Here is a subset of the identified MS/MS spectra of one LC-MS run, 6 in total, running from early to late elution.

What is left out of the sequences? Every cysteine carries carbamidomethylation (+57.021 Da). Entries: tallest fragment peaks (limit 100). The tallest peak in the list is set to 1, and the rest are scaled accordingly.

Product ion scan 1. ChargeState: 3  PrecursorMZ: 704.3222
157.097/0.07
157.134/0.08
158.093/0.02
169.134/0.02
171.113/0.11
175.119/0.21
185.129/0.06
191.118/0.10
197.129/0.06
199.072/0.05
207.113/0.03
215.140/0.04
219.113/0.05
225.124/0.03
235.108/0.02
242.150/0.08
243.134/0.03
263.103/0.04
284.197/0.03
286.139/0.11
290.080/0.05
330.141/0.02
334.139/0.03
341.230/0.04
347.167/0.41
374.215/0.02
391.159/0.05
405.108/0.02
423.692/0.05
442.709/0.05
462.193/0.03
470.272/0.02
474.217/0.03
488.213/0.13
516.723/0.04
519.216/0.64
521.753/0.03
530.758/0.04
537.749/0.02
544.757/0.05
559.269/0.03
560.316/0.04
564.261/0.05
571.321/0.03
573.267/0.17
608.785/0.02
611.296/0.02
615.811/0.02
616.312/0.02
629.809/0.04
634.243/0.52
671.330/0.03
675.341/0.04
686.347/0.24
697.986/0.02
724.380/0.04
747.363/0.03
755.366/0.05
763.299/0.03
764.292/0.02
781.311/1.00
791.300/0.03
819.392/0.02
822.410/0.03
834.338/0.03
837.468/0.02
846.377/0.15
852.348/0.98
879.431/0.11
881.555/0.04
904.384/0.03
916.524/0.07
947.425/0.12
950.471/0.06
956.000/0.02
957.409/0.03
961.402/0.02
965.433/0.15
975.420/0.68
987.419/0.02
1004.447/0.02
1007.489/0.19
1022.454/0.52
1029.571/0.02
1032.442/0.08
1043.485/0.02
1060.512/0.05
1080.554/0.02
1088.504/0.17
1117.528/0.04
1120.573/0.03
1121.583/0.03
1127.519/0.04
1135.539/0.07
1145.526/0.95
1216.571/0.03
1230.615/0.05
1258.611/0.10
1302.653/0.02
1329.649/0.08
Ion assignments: 157.13 a2, 158.09 y1-NH3, 171.11 int(LG), 175.12 y1, 185.13 b2, 191.12 int(AF-CO), 215.14 int(EL-CO), 219.11 int(AF), 225.12 int(EL-H2O), 235.11 int(FD-CO), 242.15 int(GLA), 243.13 int(EL), 263.10 int(FD), 284.20 int(LGL), 290.08 int(CE), 330.14 y3-NH3, 334.14 int(AFD), 341.23 b3, 347.17 y3, 391.16 y7^2, 405.11 int(DCE), 423.69 b7^2, 462.19 y4, 470.27 b4, 474.22 y9-H2O^2, 488.21 b8^2, 519.22 y5, 544.76 b9^2, 559.27 y11-H2O^2, 564.26 b10-H2O^2, 571.32 b5, 573.27 b10^2, 629.81 b11^2, 634.24 y6, 686.35 b6, 697.99 precursor-H2O^3, 763.30 y7-H2O, 764.29 y7-NH3, 781.31 y7, 834.34 y8-H2O, 846.38 b7, 852.35 y8, 947.43 y9-H2O, 957.41 b8-H2O, 965.43 y9, 975.42 b8, 1004.45 y10-H2O, 1022.45 y10, 1060.51 a9, 1088.50 b9, 1117.53 y11-H2O, 1127.52 b10-H2O, 1135.54 y11, 1145.53 b10, 1230.62 a11, 1258.61 b11, 1329.65 b12
Sequence: ALRETDCELGLAFDGDGDR as its M+1 isotope
Conf.: high, 99%

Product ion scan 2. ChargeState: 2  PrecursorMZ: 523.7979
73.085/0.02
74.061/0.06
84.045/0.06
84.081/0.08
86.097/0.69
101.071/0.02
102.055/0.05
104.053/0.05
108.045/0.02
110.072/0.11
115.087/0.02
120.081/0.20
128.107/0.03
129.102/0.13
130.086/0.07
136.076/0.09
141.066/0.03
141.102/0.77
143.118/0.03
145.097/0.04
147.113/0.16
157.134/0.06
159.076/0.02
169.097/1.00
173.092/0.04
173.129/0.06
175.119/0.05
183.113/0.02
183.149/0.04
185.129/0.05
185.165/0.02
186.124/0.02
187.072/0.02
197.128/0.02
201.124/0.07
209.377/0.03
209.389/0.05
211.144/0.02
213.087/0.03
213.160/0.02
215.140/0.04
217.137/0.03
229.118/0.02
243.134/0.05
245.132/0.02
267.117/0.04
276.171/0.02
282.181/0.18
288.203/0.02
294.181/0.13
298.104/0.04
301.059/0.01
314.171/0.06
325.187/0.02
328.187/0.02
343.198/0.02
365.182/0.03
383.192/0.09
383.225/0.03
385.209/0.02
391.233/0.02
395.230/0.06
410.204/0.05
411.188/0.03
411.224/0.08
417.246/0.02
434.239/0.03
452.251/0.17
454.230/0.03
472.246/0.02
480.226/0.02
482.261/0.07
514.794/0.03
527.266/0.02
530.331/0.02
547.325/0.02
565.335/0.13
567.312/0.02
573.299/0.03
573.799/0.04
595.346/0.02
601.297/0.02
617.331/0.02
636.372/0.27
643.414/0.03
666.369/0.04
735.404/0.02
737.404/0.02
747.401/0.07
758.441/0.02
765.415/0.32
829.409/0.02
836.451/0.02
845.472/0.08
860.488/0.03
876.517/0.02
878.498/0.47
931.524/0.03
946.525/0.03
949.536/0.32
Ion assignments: 74.06 imm T, 84.05 imm E-H2O, 84.08 imm K-NH3, 86.10 imm L/I, 102.06 imm E, 120.08 imm F, 129.10 y1-H2O, 130.09 y1-NH3, 141.07 int(GT-H2O), 141.10 a2, 147.11 y1, 157.13 int(AL-CO), 159.08 int(GT), 169.10 b2, 185.13 int(AL), 215.14 int(LE-CO), 243.13 int(LE), 276.17 y2-H2O, 282.18 b3, 294.18 y2, 314.17 int(ALE), 343.20 int(ALGT), 385.21 int(ALEA), 395.23 y3, 411.22 b4, 434.24 y4-H2O, 452.25 y4, 482.26 b5, 514.79 precursor-H2O^2, 547.33 y5-H2O, 565.34 y5, 595.35 b6, 636.37 y6, 735.40 b8-H2O, 747.40 y7-H2O, 765.42 y7, 860.49 y8-H2O, 878.50 y8, 931.52 y9-H2O, 949.54 y9
Sequence: PALEALGTFK
Conf.: high, 99%

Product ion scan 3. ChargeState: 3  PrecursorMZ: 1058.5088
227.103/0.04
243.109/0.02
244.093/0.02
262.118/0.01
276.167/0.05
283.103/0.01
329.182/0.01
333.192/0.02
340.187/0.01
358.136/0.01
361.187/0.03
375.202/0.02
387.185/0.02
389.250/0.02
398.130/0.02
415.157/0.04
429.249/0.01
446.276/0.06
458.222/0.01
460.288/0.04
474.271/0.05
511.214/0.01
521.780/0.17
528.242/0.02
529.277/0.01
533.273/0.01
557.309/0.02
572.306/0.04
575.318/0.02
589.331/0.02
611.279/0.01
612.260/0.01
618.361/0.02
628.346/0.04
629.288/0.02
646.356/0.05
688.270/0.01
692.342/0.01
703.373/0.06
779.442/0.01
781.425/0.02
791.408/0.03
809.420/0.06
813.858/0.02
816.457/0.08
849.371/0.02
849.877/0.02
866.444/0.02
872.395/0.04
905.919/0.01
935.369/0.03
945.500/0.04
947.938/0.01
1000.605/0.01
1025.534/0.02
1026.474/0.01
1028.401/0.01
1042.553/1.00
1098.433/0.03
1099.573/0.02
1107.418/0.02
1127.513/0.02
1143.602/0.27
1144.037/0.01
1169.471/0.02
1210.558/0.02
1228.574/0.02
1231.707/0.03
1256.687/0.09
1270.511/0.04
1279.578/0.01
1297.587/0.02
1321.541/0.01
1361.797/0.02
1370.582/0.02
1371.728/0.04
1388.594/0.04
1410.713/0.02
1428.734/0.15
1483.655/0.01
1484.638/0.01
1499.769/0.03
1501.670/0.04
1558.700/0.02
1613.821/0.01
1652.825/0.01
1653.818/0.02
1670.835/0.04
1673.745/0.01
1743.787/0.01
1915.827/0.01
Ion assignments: 227.10 int(PE), 243.11 int(GNA), 244.09 int(NE), 262.12 int(GFG), 276.17 y2, 329.18 int(GVTA), 340.19 int(PEL), 358.14 int(NAGD), 361.19 int(GFGV), 375.20 b4, 387.19 int(GDLT), 389.25 y3, 446.28 a5, 460.29 y4, 474.27 b5, 521.78 y9^2, 557.31 b6-H2O, 572.31 y10^2, 575.32 b6, 589.33 y5, 618.36 a7, 628.35 b7-H2O, 646.36 b7, 703.37 y6, 781.43 a8, 791.41 b8-H2O, 809.42 b8, 816.46 y7, 866.44 b9, 945.50 y8, 1025.53 y9-NH3, 1026.47 b10, 1042.55 y9, 1127.51 b11, 1143.60 y10, 1210.56 b12-H2O, 1228.57 b12, 1256.69 y11, 1370.58 b13-H2O, 1388.59 b13, 1410.71 y13-H2O, 1428.73 y13, 1499.77 y14, 1501.67 b14, 1558.70 b15, 1613.82 y15, 1652.83 y16-H2O, 1653.82 y16-NH3, 1670.84 y16, 1743.79 b17, 1915.83 b19
Sequence: LGFGVTAYGCTTCIGNAGDLTPELNEAITR as its M+2 isotope
Conf.: high, 99%

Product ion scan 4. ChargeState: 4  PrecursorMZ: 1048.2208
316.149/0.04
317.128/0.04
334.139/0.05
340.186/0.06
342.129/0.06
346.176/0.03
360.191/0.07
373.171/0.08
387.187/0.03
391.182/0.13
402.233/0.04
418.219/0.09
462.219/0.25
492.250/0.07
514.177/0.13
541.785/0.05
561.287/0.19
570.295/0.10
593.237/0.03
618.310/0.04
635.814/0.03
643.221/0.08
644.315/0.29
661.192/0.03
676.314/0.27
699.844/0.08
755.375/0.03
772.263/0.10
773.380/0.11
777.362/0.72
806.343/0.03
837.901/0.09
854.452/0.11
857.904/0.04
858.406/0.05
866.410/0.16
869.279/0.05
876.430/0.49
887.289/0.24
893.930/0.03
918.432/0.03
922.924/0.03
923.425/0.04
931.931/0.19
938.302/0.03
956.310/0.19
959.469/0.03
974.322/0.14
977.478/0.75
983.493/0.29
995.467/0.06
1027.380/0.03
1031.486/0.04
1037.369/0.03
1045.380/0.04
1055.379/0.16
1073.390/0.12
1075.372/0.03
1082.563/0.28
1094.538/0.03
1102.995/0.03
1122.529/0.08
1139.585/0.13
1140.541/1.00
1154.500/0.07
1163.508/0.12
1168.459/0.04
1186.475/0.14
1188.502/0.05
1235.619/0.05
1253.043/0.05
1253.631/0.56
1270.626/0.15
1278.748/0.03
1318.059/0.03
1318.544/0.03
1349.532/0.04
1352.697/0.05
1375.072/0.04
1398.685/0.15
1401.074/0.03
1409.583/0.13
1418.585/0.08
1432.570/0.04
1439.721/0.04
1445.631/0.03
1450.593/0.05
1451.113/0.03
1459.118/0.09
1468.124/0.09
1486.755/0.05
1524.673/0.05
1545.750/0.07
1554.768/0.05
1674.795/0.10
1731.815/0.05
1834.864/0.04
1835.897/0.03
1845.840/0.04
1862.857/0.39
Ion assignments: 316.15 int(VTD), 317.13 int(GMQ), 334.14 int(FEG), 340.19 int(EPL), 342.13 int(PED), 373.17 y3-H2O, 387.19 int(TDVA), 391.18 y3, 418.22 b3, 462.22 y4, 492.25 b8^2, 514.18 int(PEDGD), 541.79 b9^2, 561.29 y5, 570.30 b10^2, 618.31 y11-H2O^2, 635.81 b11^2, 643.22 int(PEDGDE), 644.32 b5, 676.31 y6, 699.84 b12^2, 773.38 b13^2, 777.36 y7, 837.90 b14^2, 854.45 b7, 857.90 b15-NH3^2, 858.41 b15-NH3^2 isotope, 866.41 b15^2, 876.43 y8, 922.92 b16-H2O^2, 923.43 b16-NH3^2, 931.93 b16^2, 959.47 y9-H2O, 977.48 y9, 983.49 b8, 1082.56 b9, 1122.53 y10-H2O, 1139.59 b10, 1140.54 y10, 1154.50 y21-H2O^2, 1163.51 y21^2, 1235.62 y11-H2O, 1253.04 b22^2, 1253.63 y11, 1270.63 b11, 1352.70 y12, 1375.07 b24^2, 1398.69 b12, 1409.58 b25-H2O^2, 1418.59 b25^2, 1439.72 y13, 1451.11 y26-NH3^2, 1459.12 b26-H2O^2, 1468.12 b26^2, 1524.67 b27^2, 1545.75 b13, 1674.80 b14, 1731.82 b15, 1834.86 a16, 1845.84 b16-NH3, 1862.86 b16
Sequence: NRFPEPLEVGMQFEGMPEDGDEEDSVIYTVTDVAEDK as its M+2 isotope
Conf.: high, 99%

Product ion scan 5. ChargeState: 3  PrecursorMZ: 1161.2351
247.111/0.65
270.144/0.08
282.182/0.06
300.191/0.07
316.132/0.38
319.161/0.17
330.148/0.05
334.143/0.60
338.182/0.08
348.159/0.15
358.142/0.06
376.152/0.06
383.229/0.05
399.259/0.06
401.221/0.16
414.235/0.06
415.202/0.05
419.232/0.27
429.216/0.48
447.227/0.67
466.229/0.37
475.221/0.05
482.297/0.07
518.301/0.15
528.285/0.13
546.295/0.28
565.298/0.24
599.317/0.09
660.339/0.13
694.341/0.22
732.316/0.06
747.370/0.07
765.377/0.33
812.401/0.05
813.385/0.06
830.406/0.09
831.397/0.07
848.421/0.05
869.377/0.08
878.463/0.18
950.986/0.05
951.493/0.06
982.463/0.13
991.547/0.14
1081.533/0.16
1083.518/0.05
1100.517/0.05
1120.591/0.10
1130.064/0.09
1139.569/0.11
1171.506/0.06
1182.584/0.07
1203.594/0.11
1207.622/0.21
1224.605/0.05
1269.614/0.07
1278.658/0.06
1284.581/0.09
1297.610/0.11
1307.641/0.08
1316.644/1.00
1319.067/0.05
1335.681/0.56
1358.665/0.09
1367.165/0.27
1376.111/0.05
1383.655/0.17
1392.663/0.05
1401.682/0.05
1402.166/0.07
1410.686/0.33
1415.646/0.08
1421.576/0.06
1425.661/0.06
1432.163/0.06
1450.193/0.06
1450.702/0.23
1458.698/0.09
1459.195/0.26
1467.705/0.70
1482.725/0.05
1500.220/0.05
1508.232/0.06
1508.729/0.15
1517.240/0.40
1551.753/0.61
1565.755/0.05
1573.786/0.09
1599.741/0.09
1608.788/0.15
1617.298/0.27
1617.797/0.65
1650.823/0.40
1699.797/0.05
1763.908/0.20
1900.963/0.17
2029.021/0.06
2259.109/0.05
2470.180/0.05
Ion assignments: 247.11 b2, 270.14 b3-CH4SO, 282.18 int(SLV-H2O), 300.19 int(SLV), 316.13 b3-H2O, 319.16 y3, 330.15 int(M[Oxidation]SL-H2O), 334.14 b3, 348.16 int(M[Oxidation]SL), 383.23 b4-CH4SO, 414.24 int(SLVN), 419.23 a4, 429.22 b4-H2O, 447.23 b4, 466.23 y4, 475.22 int(TPEF), 482.30 b5-CH4SO, 518.30 a5, 528.29 b5-H2O, 546.30 b5, 565.30 y5, 660.34 b6, 694.34 y6, 732.32 int(PEFTEQ), 747.37 b7, 765.38 y7, 830.41 b8-H2O, 831.40 b8-NH3, 848.42 b8, 878.46 y8, 950.99 y18^2, 951.49 y18^2 isotope, 991.55 y9, 1120.59 y10, 1130.06 y21^2, 1203.59 y22^2, 1207.62 y11, 1278.66 y12, 1307.64 y24-H2O^2, 1316.64 y24^2, 1335.68 y13, 1358.67 y25-NH3^2, 1367.17 y25^2, 1401.68 y26-H2O^2, 1402.17 y26-NH3^2, 1410.69 y26^2, 1450.70 y14, 1458.70 y27-H2O^2, 1459.20 y27-NH3^2, 1467.71 y27^2, 1508.23 y28-H2O^2, 1508.73 y28-NH3^2, 1517.24 y28^2, 1551.75 y15, 1573.79 y29^2, 1608.79 y30-NH3^2, 1617.30 y30^2, 1617.80 y30^2 isotope, 1650.82 y16, 1763.91 y17, 1900.96 y18, 2029.02 y19, 2259.11 y21
Sequence: VM[Oxidation]SLVNSTPEFTEQHLVTN[Deamidated]GASELLAEVFGDK as its M+2 isotope
Conf.: fairly high, 90%

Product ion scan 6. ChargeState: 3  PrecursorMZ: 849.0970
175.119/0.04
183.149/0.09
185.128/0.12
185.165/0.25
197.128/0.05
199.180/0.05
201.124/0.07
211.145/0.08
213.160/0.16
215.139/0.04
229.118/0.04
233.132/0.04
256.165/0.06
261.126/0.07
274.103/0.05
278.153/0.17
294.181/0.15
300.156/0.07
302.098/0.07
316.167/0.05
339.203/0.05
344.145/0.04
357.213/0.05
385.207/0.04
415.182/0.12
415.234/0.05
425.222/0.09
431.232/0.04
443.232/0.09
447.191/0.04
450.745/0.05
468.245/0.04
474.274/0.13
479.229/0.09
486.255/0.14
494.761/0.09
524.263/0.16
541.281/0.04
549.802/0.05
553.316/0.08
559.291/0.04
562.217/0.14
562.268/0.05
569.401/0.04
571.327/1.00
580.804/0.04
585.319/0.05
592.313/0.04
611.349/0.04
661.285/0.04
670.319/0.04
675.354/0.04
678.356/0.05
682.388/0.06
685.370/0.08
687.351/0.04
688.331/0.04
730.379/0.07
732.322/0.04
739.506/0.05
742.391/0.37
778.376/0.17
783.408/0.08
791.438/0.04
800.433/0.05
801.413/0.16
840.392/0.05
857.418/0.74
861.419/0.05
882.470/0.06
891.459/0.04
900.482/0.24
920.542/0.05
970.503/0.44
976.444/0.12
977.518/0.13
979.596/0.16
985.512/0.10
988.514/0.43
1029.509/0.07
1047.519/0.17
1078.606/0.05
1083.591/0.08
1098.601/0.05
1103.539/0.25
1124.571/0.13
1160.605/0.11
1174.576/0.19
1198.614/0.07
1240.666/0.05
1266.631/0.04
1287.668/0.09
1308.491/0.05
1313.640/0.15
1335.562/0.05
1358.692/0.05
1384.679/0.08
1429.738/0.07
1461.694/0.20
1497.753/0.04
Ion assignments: 185.13 int(LA), 185.17 a2, 197.13 int(PV), 201.12 int(DL-CO), 213.16 b2, 229.12 int(DL), 261.13 y2-NH3, 274.10 int(GDT), 278.15 y2, 294.18 int(PPV), 300.16 int(LAD), 302.10 int(ADD), 316.17 int(PFA), 344.15 int(DDL), 357.21 a4, 385.21 b4, 415.18 int(LADD), 415.23 int(PFAV), 425.22 int(PPVM), 431.23 int(AVM[Oxidation]L), 447.19 int(M[Oxidation]LAD), 468.25 b5-H2O, 474.27 y4, 486.26 b5, 562.27 int(PFAVM[Oxidation]), 571.33 y5, 675.35 int(PFAVM[Oxidation]L), 685.37 y6, 730.38 b7, 742.39 y7, 783.41 b8-H2O, 801.41 b8, 840.39 y8-NH3, 857.42 y8, 882.47 b9-H2O, 900.48 b9, 970.50 y9, 1029.51 b10-H2O, 1047.52 b10, 1083.59 y10, 1160.61 b11, 1198.61 y11, 1313.64 y12, 1384.68 y13, 1461.69 b14, 1497.75 y14
Sequence: LVGDTPFAVM[Oxidation]LADDLIDGNPPVMK as its M+1 isotope
Conf.: high, 99%

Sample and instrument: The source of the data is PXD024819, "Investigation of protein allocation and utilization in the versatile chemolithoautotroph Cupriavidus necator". In terms of species, the sample is from Cupriavidus necator H16. Bead-beating lysis in urea/TEAB, DTT reduction, chloroacetamide alkylation, Lys-C and trypsin digestion, SPE cleanup; nanoLC C18 (50 cm) 90 min gradient on Q Exactive HF, data-dependent top-8 acquisition, label-free. Experimental condition: strain: H16 (DSM 428); genome: GCA_000009285.2; material: whole cells; setting: chemostat steady state; medium: minimal medium, ammonium limitation (fructose carbon source); dilution rate: 0.20 per hour. Peptides were produced with trypsin as the protease. The mass spectrometer used was Q Exactive HF, with HCD as the fragmentation method.